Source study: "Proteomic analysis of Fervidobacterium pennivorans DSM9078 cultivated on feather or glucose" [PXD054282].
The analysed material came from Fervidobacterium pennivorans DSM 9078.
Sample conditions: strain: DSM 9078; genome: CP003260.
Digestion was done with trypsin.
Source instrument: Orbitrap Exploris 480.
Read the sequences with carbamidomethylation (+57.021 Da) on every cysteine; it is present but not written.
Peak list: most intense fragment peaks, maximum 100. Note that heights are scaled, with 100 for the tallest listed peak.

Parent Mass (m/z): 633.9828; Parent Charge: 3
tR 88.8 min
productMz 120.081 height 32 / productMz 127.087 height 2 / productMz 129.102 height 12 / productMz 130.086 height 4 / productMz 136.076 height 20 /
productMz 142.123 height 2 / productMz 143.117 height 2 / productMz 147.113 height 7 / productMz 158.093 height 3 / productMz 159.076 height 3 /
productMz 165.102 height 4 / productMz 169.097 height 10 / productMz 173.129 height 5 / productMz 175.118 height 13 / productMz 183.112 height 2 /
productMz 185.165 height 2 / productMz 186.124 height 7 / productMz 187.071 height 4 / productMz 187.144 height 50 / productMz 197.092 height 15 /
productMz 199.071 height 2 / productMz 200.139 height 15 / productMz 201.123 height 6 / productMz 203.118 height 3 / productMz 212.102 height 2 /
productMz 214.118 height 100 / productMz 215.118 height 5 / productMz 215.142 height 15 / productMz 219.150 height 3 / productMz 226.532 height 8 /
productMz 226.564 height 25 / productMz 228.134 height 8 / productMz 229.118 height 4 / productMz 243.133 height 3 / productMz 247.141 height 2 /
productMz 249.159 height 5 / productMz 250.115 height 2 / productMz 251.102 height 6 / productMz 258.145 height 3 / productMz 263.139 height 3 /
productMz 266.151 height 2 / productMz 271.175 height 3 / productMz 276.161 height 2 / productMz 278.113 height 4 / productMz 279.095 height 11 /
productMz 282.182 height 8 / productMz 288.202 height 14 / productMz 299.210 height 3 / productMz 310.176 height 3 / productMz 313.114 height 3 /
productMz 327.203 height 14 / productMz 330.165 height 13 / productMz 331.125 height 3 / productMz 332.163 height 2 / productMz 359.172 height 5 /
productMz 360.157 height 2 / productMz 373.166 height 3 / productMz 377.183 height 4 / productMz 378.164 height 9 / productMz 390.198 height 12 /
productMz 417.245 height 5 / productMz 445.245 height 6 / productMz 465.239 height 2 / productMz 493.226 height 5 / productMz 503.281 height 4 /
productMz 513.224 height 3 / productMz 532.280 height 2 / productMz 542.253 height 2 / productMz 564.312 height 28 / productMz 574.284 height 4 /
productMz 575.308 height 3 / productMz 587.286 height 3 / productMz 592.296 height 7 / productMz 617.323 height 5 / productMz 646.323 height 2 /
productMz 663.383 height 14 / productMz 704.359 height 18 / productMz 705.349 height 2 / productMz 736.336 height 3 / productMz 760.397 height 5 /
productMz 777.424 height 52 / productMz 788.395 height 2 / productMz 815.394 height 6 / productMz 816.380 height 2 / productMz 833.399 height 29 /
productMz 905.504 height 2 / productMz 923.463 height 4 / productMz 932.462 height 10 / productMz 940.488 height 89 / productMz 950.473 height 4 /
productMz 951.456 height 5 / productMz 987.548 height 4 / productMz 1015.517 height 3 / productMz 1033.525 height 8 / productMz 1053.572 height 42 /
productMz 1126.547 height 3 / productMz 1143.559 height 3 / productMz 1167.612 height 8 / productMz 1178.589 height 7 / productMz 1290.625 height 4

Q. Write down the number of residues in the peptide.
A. The peptide has 16 residues.

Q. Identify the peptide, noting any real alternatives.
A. TLDYVFQTVESNINEK - very high

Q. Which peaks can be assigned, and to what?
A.
- 147.113: y1
- 390.198: y3
- 503.281: y4
- 617.323: y5
- 704.359: y6
- 833.399: y7
- 932.462: y8
- 1033.525: y9
- 330.165: b3
- 493.226: b4
- 592.296: b5
- 129.102: y1-18
- 130.086: y1-17
- 258.145: y2-18
- 373.166: y3-17
- 815.394: y7-18
- 816.380: y7-17
- 1143.559: y10-18
- 1290.625: y11-18
- 574.284: b5-18
- 187.144: a2
- 950.473: parent(2+)
- 313.114: int(ESN-18)
- 331.125: int(ESN)
- 359.172: int(FQT-18)
- 377.183: int(FQT)
- 378.164: int(DYV)
- 120.081: F immonium
- 136.076: Y immonium
Probable second peptide in the scan: VNIYNVFELR [z=2] - y1 175.118, b2 214.118, y2 288.202, b3 327.203, y3 417.245, y4 564.312, y5 663.383, y6 777.424, y7 940.488, y8 1053.572, y9 1167.612